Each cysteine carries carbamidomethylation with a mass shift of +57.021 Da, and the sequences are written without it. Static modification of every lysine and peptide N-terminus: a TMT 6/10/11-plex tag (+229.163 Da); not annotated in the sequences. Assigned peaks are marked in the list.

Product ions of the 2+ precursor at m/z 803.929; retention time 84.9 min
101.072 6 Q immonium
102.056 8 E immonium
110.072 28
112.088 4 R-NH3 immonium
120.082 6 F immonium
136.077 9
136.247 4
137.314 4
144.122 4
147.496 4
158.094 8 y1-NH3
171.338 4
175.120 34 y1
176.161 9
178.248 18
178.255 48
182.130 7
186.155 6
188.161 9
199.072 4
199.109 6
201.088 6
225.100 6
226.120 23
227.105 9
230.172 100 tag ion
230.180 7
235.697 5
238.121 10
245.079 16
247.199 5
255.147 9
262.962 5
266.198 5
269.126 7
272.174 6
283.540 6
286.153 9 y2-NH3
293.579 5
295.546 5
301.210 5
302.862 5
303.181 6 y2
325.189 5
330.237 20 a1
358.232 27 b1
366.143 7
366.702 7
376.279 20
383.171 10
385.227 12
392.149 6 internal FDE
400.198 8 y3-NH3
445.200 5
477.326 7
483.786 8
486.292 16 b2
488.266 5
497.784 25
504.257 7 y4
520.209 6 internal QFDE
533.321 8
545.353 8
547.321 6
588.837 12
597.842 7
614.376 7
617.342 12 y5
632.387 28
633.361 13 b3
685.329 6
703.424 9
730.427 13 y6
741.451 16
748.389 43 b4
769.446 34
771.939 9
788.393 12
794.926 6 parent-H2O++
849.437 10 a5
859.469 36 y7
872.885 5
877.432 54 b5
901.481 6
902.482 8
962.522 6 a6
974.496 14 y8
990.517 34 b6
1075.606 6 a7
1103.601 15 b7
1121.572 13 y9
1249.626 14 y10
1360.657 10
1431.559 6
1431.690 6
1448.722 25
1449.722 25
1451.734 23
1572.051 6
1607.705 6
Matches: {"QQFDELLSNQR": 0.99}
Modified residues: only the fixed ones
Monoisotopic mass: 1605.8314 Da
Matched intensity: 44%
Backbone bonds with an ion: 9 of 10
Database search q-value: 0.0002
Organism: Desulfitobacterium hafniense
Measured neutral mass: 1605.843 Da

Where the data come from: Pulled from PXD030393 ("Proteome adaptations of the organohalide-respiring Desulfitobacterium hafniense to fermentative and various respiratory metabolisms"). The sample was obtained from Desulfitobacterium hafniense DCB-2. The sample: strain: DCB-2; material: cells; extract: OFF-Gel peptide fraction; fraction: 01. Protease used: trypsin. Instrument used: Orbitrap Fusion Lumos. Fragmentation used: HCD.